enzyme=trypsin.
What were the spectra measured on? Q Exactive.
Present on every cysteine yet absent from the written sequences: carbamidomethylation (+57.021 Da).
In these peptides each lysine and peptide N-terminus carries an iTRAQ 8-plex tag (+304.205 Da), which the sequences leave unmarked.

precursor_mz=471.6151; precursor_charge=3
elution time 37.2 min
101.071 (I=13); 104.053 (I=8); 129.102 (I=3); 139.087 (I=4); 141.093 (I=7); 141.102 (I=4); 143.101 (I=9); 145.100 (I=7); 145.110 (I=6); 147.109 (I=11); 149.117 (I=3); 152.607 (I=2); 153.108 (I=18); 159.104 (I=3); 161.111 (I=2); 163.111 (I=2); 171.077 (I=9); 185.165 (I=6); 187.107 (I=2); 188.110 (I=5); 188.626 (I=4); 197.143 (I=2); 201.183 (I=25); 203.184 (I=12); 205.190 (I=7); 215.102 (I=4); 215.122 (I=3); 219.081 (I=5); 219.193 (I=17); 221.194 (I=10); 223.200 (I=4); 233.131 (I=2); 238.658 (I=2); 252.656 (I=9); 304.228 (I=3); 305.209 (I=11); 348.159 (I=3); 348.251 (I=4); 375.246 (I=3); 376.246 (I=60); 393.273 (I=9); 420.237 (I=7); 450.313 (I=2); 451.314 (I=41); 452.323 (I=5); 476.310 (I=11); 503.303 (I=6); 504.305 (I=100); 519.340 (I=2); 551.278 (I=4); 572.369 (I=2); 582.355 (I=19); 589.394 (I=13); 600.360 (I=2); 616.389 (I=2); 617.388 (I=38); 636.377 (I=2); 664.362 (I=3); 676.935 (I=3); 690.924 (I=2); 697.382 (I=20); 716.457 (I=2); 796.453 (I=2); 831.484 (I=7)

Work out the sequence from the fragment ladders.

Neutral precursor mass: 1411.823 Da, from m/z 471.6151 at charge 3+.

y fragments, read from the C-terminus, starting with one water and one proton (19.018):
y1 451.314: +432.296 = K(+304.21)
y2 582.355: +131.041 = M
y3 697.382: +115.027 = D
y4 796.453: +99.071 = V
From the final y ion to the full peptide (MH+): 616.38 = an unresolved gap

We read the b series from the N-terminus, starting from a proton (1.007):
b1 376.246: +375.239 = A with the terminal +304.21
b2 504.305: +128.059 = Q
b3 617.388: +113.083 = L/I
b4 716.457: +99.069 = V
b5 831.484: +115.027 = D
Last b ion to MH+ minus water: 563.34 = maybe K(+304.21) + M; order not shown

The matching sequence is AQLVDMK, which has a calculated mass of 1411.832 Da. Telling L from I takes more than these masses.

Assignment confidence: near certain
Fragment assignments: 451.314 [y1] | 582.355 [y2] | 697.382 [y3] | 796.453 [y4] | 376.246 [b1] | 504.305 [b2] | 617.388 [b3] | 716.457 [b4] | 831.484 [b5] | 600.360 [b3-NH3] | 348.251 [a1] | 476.310 [a2] | 589.394 [a3] | 187.107 [internal VD-CO] | 215.102 [internal VD] | 101.071 [immonium Q] | 104.053 [immonium M] | 305.209 [whole tag]